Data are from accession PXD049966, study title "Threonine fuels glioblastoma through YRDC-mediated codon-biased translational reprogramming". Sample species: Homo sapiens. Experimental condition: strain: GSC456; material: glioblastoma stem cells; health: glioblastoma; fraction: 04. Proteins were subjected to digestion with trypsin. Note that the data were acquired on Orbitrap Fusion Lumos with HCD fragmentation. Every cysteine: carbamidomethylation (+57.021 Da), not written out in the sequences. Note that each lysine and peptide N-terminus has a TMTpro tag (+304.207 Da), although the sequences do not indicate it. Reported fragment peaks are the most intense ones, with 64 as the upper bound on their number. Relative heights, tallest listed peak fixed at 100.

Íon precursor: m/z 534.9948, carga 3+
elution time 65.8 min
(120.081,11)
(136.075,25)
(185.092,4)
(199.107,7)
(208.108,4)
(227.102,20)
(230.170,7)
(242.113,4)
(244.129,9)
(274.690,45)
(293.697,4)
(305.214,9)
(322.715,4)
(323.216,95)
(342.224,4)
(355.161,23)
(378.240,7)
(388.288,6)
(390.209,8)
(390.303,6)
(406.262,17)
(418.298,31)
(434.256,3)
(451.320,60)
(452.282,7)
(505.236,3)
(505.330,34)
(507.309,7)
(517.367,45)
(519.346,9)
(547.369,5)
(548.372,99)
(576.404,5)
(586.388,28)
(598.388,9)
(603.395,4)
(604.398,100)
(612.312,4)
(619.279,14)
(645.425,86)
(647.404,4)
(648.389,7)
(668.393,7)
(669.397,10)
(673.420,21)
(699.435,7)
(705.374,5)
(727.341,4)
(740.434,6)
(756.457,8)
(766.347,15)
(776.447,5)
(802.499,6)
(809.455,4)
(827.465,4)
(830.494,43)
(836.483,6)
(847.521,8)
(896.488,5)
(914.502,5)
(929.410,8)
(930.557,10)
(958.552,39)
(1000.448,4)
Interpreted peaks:
- y1, 451.32
- y2, 548.37
- y2++, 274.69
- y3, 645.43
- y3++, 323.22
- b1, 418.30
- b2, 517.37
- b3, 604.40
- b5, 830.49
- b6, 958.55
- y4-NH3, 756.46
- b3-H2O, 586.39
- a1, 390.30
- a3, 576.40
- a5, 802.50
- a6, 930.56
- int SP, 185.09
- int PE-CO, 199.11
- int PE, 227.10
- int PEQ, 355.16
- whole tag, 305.21
First choice: LVSPEQPPK - 99%
Modified residues: only the fixed ones
Chemical formula: C61[13C]14H125N13[15N]4O20
Calculated monoisotopic mass: 1601.9638 Da
Precursor error: -0.8 ppm
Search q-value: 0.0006
Species: Homo sapiens
Precursor neutral mass: 1601.963 Da
Residues the ladder does not order: P4-E5